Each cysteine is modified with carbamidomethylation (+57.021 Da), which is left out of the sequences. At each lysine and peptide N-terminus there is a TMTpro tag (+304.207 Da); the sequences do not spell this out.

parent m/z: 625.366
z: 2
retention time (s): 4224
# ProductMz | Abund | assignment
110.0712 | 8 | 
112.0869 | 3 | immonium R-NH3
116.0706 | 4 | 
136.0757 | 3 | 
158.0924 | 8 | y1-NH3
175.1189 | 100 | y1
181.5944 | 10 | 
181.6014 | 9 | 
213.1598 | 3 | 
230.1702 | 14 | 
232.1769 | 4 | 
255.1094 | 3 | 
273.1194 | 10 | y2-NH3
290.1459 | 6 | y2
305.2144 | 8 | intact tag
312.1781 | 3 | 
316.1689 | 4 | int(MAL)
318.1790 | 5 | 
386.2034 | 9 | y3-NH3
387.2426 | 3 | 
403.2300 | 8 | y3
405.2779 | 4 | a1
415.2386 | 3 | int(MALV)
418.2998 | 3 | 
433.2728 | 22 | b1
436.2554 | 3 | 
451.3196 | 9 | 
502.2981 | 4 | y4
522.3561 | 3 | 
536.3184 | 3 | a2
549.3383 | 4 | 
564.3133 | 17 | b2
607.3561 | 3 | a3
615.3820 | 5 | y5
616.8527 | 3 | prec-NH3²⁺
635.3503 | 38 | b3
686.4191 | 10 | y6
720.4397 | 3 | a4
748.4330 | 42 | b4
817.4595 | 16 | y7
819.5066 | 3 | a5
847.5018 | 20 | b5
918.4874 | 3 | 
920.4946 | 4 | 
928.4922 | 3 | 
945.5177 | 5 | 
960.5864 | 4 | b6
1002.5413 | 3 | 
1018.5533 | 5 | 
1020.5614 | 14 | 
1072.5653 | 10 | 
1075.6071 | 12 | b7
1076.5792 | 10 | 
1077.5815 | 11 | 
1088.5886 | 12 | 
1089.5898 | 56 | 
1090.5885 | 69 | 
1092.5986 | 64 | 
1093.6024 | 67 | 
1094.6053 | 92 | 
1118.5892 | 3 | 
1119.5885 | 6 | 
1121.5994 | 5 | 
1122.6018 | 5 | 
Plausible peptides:
1) QMALVLDR (high)
Chemical formula: C48[13C]7H97N13[15N]2O15S
Monoisotopic mass: 1248.7185 Da
Intensity explained: 41%
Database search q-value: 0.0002
Precursor neutral mass: 1248.717 Da
Residues whose order the peaks leave open: none

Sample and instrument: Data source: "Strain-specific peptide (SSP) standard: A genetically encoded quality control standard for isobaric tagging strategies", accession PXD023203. The sample was taken from Mus musculus. Recorded for this sample: material: liver; mixed channels: liver from 8 mouse strains (129S1/SvImJ, A/J, C57BL/6J, CAST/EiJ, NOD/ShiLtJ, NZO/HlLtJ, PWK/PhJ, WSB/EiJ). Digestion enzyme: trypsin. MS/MS on Orbitrap Eclipse, fragmentation by HCD.